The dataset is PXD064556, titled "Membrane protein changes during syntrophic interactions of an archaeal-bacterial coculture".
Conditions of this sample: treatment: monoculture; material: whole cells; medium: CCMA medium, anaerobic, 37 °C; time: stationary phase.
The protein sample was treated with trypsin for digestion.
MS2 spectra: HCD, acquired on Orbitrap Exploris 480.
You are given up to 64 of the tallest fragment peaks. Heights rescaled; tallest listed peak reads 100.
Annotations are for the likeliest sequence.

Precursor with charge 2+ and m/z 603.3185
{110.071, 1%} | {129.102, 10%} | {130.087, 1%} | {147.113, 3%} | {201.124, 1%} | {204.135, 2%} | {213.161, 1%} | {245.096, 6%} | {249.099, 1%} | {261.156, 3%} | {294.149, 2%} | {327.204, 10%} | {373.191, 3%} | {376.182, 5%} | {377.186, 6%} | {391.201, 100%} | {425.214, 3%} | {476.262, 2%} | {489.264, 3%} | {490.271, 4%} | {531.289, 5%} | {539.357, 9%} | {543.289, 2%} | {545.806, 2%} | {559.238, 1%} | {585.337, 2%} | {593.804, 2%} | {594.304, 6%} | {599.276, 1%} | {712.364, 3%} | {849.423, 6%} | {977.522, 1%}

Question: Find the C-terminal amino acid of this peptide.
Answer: Residue: lysine (K).

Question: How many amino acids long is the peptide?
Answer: Peptide length = 10 residues.

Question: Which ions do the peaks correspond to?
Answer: 110.07 -> imm. H, 129.10 -> y(1)-H2O+, 130.09 -> y(1)-NH3+, 147.11 -> y(1)+, 201.12 -> a(2)+, 204.14 -> y(2)+, 425.21 -> y(7)++, 476.26 -> b(4)-H2O+, 489.26 -> y(8)++, 545.81 -> y(9)++, 599.28 -> y(5)+, 712.36 -> y(6)+, 849.42 -> y(7)+, 977.52 -> y(8)+

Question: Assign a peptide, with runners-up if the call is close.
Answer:
#1 DIKHIEEHGK	99%

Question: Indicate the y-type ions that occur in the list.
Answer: y1, y2, y5, y6, y7, y8 and y9.